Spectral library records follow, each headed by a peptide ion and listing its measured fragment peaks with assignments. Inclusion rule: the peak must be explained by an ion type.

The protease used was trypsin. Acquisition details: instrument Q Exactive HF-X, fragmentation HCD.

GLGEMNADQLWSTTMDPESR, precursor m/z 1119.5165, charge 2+
143.120 = 35 = a2; 171.115 = 59 = b2; 175.122 = 74 = y1; 187.074 = 70 = int. GE; 200.142 = 33 = a3
228.137 = 83 = b3; 262.155 = 149 = y2; 314.140 = 46 = int. PES; 329.186 = 35 = a4; 357.183 = 71 = b4
432.160 = 39 = int. GEMN; 488.253 = 1000 = y4; 585.242 = 84 = b6-NH3; 603.282 = 193 = y5; 656.279 = 110 = b7-NH3
673.307 = 67 = b7; 734.324 = 93 = y6; 788.333 = 53 = b8; 835.374 = 169 = y7; 898.392 = 42 = b9-H2O
899.366 = 47 = b9-NH3; 916.396 = 44 = b9; 936.422 = 167 = y8; 1012.450 = 76 = b10-NH3; 1023.456 = 462 = y9
1029.481 = 69 = b10; 1198.542 = 35 = b11-NH3; 1209.538 = 459 = y10; 1215.570 = 42 = b11; 1322.623 = 149 = y11
1450.685 = 88 = y12; 1565.713 = 109 = y13; 1636.750 = 66 = y14; 1750.791 = 63 = y15
Confidence: 90%

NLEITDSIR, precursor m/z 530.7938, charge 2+
102.057 = 149 = Imm-E; 175.122 = 390 = y1; 200.142 = 1000 = a2; 228.138 = 433 = b2; 357.180 = 249 = b3
375.240 = 860 = y3; 490.269 = 926 = y4; 591.318 = 388 = y5; 704.404 = 476 = y6; 833.448 = 773 = y7
Confidence: 99%